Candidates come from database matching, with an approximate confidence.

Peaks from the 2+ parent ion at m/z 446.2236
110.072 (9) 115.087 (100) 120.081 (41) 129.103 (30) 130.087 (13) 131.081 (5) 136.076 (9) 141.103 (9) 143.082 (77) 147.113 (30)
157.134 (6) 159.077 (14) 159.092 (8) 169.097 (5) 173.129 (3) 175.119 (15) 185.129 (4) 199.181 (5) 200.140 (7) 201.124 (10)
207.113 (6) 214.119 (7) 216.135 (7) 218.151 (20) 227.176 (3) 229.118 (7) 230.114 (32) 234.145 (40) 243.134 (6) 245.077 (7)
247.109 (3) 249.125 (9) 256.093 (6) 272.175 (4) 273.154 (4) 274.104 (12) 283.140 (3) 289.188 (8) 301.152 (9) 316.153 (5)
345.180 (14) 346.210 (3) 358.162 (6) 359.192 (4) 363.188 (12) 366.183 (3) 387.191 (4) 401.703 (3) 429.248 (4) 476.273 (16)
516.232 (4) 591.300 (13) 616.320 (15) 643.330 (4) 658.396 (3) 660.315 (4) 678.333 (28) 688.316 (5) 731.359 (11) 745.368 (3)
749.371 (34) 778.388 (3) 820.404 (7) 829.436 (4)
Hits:
  AAASDLESK (99%)
Mods: none
Chemical formula: C36H62N10O16
Explained intensity: 71%
Bond coverage: 8 of 8
Specificity: one end was not made by the enzyme
Annotated peaks:
ion	m/z
a2	115.087
y1-H2O	129.103
y1-NH3	130.087
internal-AS-CO	131.081
b2	143.082
y1	147.113
internal-AS	159.077
internal-DL-CO	201.124
b3	214.119
y2-H2O	216.135
internal-DL	229.118
internal-AAS	230.114
y2	234.145
internal-LE	243.134
internal-ASD-H2O	256.093
a4	273.154
internal-ASD	274.104
b4-H2O	283.140
b4	301.152
internal-SDL	316.153
y3-H2O	345.180
internal-DLE	358.162
y3	363.188
y7-H2O^2	366.183
internal-ASDL	387.191
y8-H2O^2	401.703
y4	476.273
y5	591.300
y6	678.333
y7-H2O	731.359
y7	749.371
y8	820.404

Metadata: The sample originates from Triticum aestivum. Sample details: material: protoplasts; genotype: transient expression of TaSGT1-GFP; treatment: bait TaSGT1-GFP; time: 16 h after transfection; extract: immunoprecipitation eluate. Proteins were subjected to digestion with trypsin. Ion dissociation was performed by HCD.